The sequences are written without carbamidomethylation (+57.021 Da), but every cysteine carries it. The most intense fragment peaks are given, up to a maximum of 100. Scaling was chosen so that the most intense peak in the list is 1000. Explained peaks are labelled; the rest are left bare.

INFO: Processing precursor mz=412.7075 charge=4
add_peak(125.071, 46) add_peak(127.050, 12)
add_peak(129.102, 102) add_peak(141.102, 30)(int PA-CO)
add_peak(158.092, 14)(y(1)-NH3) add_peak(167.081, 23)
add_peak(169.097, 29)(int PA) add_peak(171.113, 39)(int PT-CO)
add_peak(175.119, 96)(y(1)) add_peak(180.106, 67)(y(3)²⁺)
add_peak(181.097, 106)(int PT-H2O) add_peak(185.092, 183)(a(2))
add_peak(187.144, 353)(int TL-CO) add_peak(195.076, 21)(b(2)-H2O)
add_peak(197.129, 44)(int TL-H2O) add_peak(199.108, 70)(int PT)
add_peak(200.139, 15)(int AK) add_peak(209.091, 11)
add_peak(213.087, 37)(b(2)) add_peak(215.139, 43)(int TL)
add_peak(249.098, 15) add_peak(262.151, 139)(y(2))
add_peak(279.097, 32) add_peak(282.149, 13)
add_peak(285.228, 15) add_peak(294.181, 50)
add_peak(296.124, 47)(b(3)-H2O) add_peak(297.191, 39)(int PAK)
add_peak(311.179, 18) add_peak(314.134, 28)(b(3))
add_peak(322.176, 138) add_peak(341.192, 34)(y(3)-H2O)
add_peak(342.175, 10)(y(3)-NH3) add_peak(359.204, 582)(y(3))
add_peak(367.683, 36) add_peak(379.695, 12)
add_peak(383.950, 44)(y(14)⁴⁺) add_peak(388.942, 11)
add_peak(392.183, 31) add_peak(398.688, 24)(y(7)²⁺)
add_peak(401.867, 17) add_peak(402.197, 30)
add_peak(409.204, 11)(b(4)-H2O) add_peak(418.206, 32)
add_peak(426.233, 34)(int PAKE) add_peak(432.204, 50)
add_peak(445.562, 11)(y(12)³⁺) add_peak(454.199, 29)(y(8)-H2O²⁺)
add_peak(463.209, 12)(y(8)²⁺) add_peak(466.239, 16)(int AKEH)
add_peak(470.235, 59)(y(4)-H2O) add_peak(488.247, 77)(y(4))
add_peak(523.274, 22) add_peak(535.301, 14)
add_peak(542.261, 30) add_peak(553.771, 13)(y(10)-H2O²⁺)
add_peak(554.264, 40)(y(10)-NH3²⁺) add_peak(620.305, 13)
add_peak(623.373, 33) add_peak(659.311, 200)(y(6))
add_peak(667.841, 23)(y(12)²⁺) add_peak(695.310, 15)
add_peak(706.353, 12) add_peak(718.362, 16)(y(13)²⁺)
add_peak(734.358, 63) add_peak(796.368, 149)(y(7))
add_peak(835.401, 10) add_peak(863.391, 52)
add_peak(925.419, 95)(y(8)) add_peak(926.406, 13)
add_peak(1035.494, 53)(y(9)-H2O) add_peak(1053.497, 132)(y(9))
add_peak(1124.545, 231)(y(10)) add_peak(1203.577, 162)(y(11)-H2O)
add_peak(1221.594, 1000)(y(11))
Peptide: DPTLPAKEHGNEPSR
Conf.: 0.99
Elemental formula: C69H110N22O25 | Error: -0.2 ppm | Share of listed intensity explained: 82% | From protein: Uncharacterized protein (SMACR_05766, A0A8S8ZQQ4) | Organism: Sordaria macrospora

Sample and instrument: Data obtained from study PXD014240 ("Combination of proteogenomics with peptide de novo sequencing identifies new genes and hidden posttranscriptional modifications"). This sample is of Sordaria macrospora origin. The sample: strain: R19027 (wild type); genotype: wild type; genome: PRJNA391581; material: mycelium; time: 7 days; medium: BMM liquid medium; method: trypsin digestion, pH 8. Proteins were proteolysed with trypsin.